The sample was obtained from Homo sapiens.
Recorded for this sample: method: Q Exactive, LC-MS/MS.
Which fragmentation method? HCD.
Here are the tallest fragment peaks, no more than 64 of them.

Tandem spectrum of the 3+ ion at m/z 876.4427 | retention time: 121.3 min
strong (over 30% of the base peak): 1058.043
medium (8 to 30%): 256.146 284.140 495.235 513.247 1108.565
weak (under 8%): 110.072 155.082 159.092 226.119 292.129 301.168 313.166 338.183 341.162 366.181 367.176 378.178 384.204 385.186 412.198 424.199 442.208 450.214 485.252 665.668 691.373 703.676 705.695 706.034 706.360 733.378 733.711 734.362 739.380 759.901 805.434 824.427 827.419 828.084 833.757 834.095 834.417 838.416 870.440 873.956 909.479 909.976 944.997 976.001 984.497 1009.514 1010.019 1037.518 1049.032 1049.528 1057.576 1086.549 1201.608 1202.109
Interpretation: AGPWTPEAAVEHPEAVRQLHREF
Confidence in the match: high, 90%
PTMs: none
Elemental formula: C118H175N35O34
Theoretical neutral mass: 2626.3041 Da
Precursor mass error: +0.8 ppm
Cleavages seen: 11 of 22
Protein match: Betaine--homocysteine S-methyltransferase 1 (BHMT, Q93088)
Protein positions: 41-63
Protein's organism: Homo sapiens
Residues the ladder does not order: A1-G2, P13-F23
Annotation: 110.072 (Imm-H); 155.082 (int. GP); 159.092 (Imm-W); 226.119 (b_3); 256.146 (int. PW-CO); 284.140 (int. PW); 341.162 (int. GPW); 367.176 (int. PWT-H2O); 384.204 (a_4); 385.186 (int. PWT); 412.198 (b_4); 442.208 (int. GPWT); 485.252 (a_5); 495.235 (b_5-H2O); 513.247 (b_5); 691.373 (y_11²⁺); 759.901 (y_12²⁺); 824.427 (y_13²⁺); 833.757 (y_21³⁺); 834.095 (y_21³⁺ iso1); 870.440 (precursor-H2O³⁺); 873.956 (y_14²⁺); 909.479 (y_15²⁺); 909.976 (y_15²⁺ iso1); 944.997 (y_16²⁺); 1009.514 (y_17²⁺); 1010.019 (y_17²⁺ iso1); 1049.032 (y_18-H2O²⁺); 1049.528 (y_18-NH3²⁺); 1058.043 (y_18²⁺); 1108.565 (y_19²⁺); 1201.608 (y_20²⁺); 1202.109 (y_20²⁺ iso1)